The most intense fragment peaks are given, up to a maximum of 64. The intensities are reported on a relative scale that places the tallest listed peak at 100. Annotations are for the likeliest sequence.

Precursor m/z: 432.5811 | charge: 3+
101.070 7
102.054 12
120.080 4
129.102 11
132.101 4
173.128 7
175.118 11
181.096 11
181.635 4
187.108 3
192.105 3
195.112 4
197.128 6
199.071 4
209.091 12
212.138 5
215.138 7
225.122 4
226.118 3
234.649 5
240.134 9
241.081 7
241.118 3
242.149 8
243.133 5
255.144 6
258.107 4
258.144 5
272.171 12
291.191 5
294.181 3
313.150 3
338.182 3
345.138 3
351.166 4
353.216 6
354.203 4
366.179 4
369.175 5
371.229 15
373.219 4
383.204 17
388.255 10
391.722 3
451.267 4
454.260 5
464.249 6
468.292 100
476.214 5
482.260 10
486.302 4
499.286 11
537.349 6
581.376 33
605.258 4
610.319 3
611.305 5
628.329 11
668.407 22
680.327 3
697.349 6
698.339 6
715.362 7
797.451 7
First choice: not identified

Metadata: Species sampled: Arabidopsis thaliana. Experimental condition: genotype: DCS1 overexpression (YFP tag); treatment: immunoprecipitation bait DCS1 (YFP tag). Peptides were produced with trypsin as the protease. For these measurements the instrument was Orbitrap Fusion and fragmentation was done by HCD.